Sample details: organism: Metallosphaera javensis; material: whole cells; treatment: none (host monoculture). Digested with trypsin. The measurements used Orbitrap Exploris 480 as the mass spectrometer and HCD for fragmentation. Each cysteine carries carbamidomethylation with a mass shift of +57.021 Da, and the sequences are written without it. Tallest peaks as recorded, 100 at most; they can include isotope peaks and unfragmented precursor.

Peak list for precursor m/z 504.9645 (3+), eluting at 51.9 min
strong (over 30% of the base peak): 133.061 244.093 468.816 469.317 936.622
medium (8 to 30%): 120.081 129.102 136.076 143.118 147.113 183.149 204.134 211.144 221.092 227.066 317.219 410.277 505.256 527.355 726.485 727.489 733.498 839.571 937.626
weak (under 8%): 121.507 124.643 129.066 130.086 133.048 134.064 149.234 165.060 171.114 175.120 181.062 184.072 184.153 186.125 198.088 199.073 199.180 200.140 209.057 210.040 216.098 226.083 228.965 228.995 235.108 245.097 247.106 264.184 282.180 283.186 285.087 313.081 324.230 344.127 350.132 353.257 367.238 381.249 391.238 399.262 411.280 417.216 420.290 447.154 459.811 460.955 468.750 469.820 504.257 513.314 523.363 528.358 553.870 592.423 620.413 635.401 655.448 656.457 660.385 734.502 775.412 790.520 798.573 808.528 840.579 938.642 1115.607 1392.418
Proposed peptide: DQYGIPLAKPIIGK - confident
Modified residues: none
Molecular formula: C71H117N17O19
Calculated monoisotopic mass: 1511.8712 Da
Error: +0.3 ppm
Bond coverage: 10 of 13
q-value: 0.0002
Order not fixed by the main ion series: D1-Q2, G4-I5, P10-I11
Peak annotations:
147.11: y1
204.13: y2
317.22: y3
527.36: y5
264.18: y5^2
655.45: y6
726.49: y7
839.57: y8
420.29: y8^2
936.62: y9
468.82: y9^2
553.87: y11^2
635.40: y12^2
244.09: b2
129.10: y1-H2O
130.09: y1-NH3
186.13: y2-H2O
226.08: b2-H2O
227.07: b2-NH3
447.15: b4-NH3
216.10: a2
143.12: internal GI-CO
171.11: internal GI
183.15: internal IP-CO
200.14: internal AK
211.14: internal IP
221.09: internal YG
282.18: internal PLA
324.23: internal IPL
381.25: internal GIPL
410.28: internal PLAK
620.41: internal PLAKPI
136.08: Y immonium
184.15: internal IP-CO iso1
245.10: b2 iso1
283.19: internal PLA iso1
411.28: internal PLAK iso1
469.32: y9^2 iso1
469.82: y9^2 iso2
528.36: y5 iso1
656.46: y6 iso1
727.49: y7 iso1
840.58: y8 iso1
937.63: y9 iso1